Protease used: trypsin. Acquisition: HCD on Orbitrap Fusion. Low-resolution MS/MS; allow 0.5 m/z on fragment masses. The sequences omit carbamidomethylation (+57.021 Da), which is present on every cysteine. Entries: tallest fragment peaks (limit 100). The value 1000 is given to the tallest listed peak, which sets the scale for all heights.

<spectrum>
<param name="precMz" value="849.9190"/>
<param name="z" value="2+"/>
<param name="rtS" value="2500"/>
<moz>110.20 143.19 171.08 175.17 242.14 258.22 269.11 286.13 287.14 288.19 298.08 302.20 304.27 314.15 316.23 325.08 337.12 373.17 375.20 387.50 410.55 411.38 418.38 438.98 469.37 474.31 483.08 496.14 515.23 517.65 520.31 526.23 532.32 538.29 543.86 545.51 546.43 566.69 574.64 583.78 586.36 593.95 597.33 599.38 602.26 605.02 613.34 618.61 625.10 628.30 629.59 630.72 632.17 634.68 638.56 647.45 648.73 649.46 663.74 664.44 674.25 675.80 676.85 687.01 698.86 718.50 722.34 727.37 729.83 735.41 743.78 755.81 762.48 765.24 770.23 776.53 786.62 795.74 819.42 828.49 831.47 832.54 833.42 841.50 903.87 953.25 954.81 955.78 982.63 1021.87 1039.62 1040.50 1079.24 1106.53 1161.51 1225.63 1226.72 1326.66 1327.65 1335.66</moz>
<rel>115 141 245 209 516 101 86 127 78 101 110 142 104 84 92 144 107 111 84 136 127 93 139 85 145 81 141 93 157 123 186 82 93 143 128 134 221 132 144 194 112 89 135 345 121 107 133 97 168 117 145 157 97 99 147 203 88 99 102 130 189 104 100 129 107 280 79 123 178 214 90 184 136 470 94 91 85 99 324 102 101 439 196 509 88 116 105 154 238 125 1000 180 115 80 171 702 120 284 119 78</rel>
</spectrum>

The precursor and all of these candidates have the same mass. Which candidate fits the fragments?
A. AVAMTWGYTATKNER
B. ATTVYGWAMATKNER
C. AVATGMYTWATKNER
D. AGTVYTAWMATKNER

The answer is A.

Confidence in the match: firm
Fragment matches: y9 = 1039.62, y10 = 1225.63, b3 = 242.14, y13²⁺ = 765.24, y7 = 819.42, y11 = 1326.66, y6 = 718.50, b2 = 171.08, y8 = 982.63, y4 = 546.43, y1 = 175.17, y5 = 647.45, y9 iso1 = 1040.50, a2 = 143.19, y3 = 418.38, y10 iso1 = 1226.72, y11 iso1 = 1327.65, b4 = 373.17, y2 = 304.27, b5 = 474.31